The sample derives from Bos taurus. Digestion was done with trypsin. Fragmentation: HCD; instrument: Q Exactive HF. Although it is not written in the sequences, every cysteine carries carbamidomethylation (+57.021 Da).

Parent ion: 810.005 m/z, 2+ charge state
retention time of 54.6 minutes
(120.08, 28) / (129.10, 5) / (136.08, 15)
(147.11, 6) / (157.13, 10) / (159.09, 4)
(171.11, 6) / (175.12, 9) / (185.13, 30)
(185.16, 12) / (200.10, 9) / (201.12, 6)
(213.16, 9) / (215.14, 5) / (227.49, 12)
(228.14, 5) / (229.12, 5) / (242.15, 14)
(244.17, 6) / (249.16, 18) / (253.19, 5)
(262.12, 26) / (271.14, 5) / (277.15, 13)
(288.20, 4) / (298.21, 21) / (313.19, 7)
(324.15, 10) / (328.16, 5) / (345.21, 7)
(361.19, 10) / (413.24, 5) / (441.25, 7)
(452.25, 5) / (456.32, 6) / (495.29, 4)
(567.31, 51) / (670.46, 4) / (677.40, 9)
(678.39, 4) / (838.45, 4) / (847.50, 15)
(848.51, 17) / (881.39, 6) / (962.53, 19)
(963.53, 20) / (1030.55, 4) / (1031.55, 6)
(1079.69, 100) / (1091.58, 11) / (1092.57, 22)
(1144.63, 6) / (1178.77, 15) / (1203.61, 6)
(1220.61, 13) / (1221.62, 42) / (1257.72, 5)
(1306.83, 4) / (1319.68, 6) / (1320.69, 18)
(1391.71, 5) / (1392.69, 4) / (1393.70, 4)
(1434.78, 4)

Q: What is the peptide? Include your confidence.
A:
- LGAAQVPAQLLVAVLR (high, 99%)

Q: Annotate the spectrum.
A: 175.12: y1, 288.20: y2, 670.46: y6, 1079.69: y10, 1178.77: y11, 1306.83: y12, 171.11: b2, 242.15: b3, 313.19: b4, 441.25: b5, 200.10: int GAA, 328.16: int GAAQ

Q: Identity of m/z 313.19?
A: The peak at m/z 313.19 is the ion b4, which here means the first 4 residues (LGAA), charge 1+.

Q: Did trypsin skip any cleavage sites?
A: There are none.

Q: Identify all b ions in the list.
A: b2, b3, b4 and b5.